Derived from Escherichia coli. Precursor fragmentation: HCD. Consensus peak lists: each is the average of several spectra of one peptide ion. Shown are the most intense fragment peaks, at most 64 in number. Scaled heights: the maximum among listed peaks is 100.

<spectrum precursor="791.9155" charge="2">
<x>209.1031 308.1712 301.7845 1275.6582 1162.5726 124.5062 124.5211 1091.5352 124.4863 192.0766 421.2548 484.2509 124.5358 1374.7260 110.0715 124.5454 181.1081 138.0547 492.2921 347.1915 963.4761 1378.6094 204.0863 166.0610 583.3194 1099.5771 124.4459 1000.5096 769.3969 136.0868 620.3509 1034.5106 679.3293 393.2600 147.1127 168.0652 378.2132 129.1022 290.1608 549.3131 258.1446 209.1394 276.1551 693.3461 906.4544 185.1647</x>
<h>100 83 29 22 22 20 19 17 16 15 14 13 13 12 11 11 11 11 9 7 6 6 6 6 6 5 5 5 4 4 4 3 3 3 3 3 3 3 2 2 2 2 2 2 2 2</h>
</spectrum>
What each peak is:
- b2, 209.10
- b3, 308.17
- y12, 1275.66
- y11, 1162.57
- y10, 1091.54
- b4, 421.25
- y4, 484.25
- y13, 1374.73
- imm H, 110.07
- a2, 181.11
- b5, 492.29
- y3, 347.19
- y8, 963.48
- y5, 583.32
- b11, 1099.58
- b10, 1000.51
- y6, 769.40
- b7, 620.35
- y9, 1034.51
- a4, 393.26
- y1, 147.11
- y1-H2O, 129.10
- b3-H2O, 290.16
- b6, 549.31
- y2-H2O, 258.14
- y2, 276.16
- y7, 906.45
First choice: AHVIAGAGHWVHAEK
Conf.: 99%
Modifications: none
Intensity explained: 68%
Bonds covered: 13 of 14